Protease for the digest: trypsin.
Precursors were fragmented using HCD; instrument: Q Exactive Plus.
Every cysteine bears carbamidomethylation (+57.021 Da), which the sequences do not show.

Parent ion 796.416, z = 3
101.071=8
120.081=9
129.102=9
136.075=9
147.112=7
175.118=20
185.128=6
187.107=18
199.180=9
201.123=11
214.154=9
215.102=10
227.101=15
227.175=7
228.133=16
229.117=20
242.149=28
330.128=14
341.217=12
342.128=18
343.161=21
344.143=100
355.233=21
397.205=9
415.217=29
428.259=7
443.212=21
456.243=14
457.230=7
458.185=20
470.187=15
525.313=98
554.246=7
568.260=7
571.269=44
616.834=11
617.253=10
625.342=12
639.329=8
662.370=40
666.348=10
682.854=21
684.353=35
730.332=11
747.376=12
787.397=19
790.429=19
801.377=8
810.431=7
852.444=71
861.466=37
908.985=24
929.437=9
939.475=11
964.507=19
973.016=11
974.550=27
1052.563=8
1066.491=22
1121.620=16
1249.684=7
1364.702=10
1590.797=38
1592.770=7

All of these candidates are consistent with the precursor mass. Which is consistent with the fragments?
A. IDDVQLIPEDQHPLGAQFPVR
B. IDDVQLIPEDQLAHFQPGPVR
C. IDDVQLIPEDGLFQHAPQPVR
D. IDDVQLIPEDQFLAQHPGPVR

Option: D; peptide: IDDVQLIPEDQFLAQHPGPVR.

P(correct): 99%
Matched peaks: 175.118: y1, 428.259: y4, 525.313: y5, 662.370: y6, 790.429: y7, 861.466: y8, 974.550: y9, 1121.620: y10, 1249.684: y11, 625.342: y11++, 1364.702: y12, 682.854: y12++, 747.376: y13++, 1590.797: y14, 852.444: y15++, 908.985: y16++, 973.016: y17++, 229.117: b2, 344.143: b3, 443.212: b4, 571.269: b5, 684.353: b6, 616.834: y11-NH3++, 964.507: y17-NH3++, 554.246: b5-NH3, 666.348: b6-H2O, 201.123: a2, 415.217: a4, 185.128: int. LA, 187.107: int. DV-CO, 199.180: int. LI-CO, 214.154: int. QL-CO, 215.102: int. DV, 227.101: int. PE, 227.175: int. LI, 228.133: int. VQ, 242.149: int. QL, 330.128: int. DDV, 341.217: int. VQL, 342.128: int. PED, 343.161: int. DVQ, 355.233: int. QLI, 456.243: int. DVQL, 458.185: int. DDVQ, 470.187: int. PEDQ, 617.253: int. PEDQF, 101.071: Imm-Q, 120.081: Imm-F